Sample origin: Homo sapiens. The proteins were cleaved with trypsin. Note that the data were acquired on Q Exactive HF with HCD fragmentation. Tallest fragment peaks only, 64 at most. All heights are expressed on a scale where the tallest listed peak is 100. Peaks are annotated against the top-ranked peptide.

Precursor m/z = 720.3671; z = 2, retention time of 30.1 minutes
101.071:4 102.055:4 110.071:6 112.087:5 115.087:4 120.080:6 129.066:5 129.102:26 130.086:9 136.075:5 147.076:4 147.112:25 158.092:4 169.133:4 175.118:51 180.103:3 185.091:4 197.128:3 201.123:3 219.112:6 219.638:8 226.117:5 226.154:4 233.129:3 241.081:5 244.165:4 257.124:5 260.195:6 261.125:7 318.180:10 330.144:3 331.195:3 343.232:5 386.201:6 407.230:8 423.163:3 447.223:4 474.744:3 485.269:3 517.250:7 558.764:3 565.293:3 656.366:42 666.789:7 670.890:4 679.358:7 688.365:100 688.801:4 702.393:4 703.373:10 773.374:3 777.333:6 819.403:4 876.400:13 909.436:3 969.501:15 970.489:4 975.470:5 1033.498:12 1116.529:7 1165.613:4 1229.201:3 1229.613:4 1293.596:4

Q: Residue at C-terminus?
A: Residue: lysine (K).

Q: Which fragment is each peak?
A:
- 147.112: y1+ +K
- 260.195: y2+ +L
- 407.230: y3+ +M[Oxidation]
- 261.125: b2+ +IM[Oxidation]
- 447.223: b4+ +VS
- 819.403: b7+ +RSE
- 1033.498: b9+ +VD
- 517.250: b9++
- 1293.596: b11+ +M[Oxidation]L
- 129.102: y1-H2O+
- 130.086: y1-NH3+
- 343.232: y3-CH4SO+
- 197.128: b2-CH4SO+
- 969.501: b9-CH4SO+
- 1116.529: b10-CH4SO+
- 1229.613: b11-CH4SO+
- 233.129: a2+
- 688.365: precursor-CH4SO++
- 102.055: Imm-E
- 112.087: Imm-R-NH3

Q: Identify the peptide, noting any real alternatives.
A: IM[Oxidation]VSRSEVDM[Oxidation]LK (prob. 0.99)

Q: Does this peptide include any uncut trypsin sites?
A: n = 1; after R5.

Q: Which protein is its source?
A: Annexin A2 (ANXA2, P07355), residues 291 to 302 (shared; other genes: 1).

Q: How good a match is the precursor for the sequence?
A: The m/z calculates to 720.3653, so the error is +2.5 ppm.

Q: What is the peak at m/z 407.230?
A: Assignment for m/z 407.230: y3+, i.e. the last 3 residues (MLK), charge 1+.